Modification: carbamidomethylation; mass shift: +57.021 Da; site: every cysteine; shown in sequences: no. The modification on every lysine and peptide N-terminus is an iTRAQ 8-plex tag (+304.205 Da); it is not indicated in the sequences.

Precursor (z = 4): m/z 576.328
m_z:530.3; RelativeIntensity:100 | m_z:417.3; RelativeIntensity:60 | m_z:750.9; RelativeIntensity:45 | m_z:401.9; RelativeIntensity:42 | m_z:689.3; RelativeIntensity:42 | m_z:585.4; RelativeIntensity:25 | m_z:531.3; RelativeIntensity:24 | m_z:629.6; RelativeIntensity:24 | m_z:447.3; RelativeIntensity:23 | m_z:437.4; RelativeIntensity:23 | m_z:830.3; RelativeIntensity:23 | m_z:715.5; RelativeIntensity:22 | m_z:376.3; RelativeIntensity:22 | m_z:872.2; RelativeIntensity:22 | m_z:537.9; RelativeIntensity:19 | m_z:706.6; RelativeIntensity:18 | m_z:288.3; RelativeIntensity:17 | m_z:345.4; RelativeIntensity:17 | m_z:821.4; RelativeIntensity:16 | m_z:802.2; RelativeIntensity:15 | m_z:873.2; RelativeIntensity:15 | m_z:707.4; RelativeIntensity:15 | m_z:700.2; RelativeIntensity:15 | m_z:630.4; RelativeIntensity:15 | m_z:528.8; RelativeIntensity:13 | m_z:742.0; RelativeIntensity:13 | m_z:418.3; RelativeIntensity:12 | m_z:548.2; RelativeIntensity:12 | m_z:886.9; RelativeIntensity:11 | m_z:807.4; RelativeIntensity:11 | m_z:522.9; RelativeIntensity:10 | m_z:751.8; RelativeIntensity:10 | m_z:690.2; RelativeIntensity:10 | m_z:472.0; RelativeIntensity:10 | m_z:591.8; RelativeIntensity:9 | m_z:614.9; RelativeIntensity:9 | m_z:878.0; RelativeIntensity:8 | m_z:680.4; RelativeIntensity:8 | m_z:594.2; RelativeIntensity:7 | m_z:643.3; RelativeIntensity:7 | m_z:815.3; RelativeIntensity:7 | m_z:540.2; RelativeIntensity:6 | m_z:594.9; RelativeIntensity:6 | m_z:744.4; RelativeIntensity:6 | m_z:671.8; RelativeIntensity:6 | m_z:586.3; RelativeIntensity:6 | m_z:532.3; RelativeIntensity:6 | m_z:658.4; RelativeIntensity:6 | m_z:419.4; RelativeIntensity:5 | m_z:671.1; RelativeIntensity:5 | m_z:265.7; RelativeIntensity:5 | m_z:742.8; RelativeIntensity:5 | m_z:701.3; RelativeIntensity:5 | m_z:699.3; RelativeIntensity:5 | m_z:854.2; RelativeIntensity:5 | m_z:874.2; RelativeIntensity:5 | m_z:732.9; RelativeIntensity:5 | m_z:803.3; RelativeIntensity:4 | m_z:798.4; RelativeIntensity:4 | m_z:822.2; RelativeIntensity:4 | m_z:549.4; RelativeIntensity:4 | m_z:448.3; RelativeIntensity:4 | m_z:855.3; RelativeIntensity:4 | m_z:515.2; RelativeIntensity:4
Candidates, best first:
- AAELIANSLATAGDGLIELR (secure)
Modified residues: only the fixed ones | Chemical formula: C93[13C]7H172N27[15N]O33 | Calculated monoisotopic mass: 2301.2847 Da | Bond coverage: 16 of 19 | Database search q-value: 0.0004 | Measured neutral mass: 2301.283 Da
Annotated peaks:
  288.3 y(2)+
  376.3 b(1)+
  401.9 b(5)++
  417.3 y(3)+
  418.3 y(3)+ 13C
  447.3 b(2)+
  448.3 b(2)+ 13C
  522.9 y(10)++
  530.3 y(4)+
  531.3 y(4)+ 13C
  548.2 a(3)+
  614.9 y(12)++
  643.3 y(5)+
  658.4 y(13)++
  680.4 b(11)++
  689.3 b(4)+
  690.2 b(4)+ 13C
  700.2 y(6)+
  701.3 y(6)+ 13C
  715.5 y(14)++
  744.4 b(13)++
  750.9 y(15)++
  802.2 b(5)+ or b(14)++
  807.4 y(16)++
  815.3 y(7)+
  821.4 b(15)-H2O++
  830.3 b(15)++
  872.2 y(8)+
  873.2 y(8)+ 13C
  886.9 b(16)++

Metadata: Source organism: Rattus rattus. Recorded for this sample: material: INS-1E insulinoma cells; strain: INS-1E. Digestion was done with trypsin. How were the spectra acquired? On LTQ Orbitrap Velos, using CID. Fragments were measured at unit resolution, so match them within 0.5 m/z.